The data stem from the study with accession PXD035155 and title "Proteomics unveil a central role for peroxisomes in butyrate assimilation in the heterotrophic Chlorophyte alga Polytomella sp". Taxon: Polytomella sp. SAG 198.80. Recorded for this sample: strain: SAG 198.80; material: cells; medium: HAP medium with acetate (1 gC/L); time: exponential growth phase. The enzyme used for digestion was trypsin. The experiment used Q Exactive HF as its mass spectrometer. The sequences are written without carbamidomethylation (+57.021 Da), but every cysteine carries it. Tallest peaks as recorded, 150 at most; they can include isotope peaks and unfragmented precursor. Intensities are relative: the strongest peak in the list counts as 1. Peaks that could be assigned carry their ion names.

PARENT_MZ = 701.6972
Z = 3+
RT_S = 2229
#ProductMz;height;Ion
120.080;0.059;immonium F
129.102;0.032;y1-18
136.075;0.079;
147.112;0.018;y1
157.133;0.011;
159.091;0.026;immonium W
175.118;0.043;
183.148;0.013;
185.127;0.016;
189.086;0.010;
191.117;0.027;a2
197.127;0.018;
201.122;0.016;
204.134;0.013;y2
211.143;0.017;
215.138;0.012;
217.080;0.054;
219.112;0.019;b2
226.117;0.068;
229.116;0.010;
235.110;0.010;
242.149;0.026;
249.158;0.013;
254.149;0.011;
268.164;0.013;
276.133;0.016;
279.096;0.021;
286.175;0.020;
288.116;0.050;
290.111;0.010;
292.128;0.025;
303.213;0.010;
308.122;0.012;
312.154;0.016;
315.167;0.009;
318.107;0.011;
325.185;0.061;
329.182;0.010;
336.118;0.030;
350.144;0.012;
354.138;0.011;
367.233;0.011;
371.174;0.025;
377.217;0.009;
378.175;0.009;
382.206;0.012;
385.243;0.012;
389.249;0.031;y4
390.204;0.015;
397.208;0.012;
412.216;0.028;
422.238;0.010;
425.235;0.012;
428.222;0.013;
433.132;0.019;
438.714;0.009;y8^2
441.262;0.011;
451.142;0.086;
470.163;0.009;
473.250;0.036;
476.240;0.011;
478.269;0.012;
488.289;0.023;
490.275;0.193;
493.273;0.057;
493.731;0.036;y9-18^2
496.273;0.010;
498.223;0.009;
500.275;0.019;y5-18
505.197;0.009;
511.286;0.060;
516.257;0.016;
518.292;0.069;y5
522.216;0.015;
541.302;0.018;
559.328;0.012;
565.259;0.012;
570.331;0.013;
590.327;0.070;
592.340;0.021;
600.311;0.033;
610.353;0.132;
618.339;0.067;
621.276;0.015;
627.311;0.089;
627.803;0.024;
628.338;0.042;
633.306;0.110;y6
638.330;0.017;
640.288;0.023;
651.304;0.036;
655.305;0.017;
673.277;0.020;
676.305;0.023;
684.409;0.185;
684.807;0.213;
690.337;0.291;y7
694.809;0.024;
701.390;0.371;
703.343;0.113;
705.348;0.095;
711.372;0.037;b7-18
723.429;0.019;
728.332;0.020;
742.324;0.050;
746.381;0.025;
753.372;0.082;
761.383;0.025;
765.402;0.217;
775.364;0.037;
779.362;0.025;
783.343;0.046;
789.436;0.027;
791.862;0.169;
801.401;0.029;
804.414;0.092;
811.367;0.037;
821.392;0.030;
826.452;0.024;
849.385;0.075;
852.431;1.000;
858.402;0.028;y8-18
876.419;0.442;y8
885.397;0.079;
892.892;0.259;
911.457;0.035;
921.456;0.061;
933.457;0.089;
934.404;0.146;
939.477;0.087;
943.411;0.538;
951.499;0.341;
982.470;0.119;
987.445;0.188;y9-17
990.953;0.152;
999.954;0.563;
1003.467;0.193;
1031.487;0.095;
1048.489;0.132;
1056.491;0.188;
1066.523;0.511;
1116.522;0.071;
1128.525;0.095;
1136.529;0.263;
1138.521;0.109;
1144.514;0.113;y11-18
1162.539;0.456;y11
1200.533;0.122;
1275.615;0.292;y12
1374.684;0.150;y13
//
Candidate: FAPQVSVVLGTQWGDEGKGK
Estimated confidence: 90%
Mass error: -4.7 ppm
Matched intensity: 21%
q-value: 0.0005
Precursor neutral mass: 2102.070 Da
Order not fixed by the main ion series: F1-A2, P3-V7, G10-Q12, G17-K18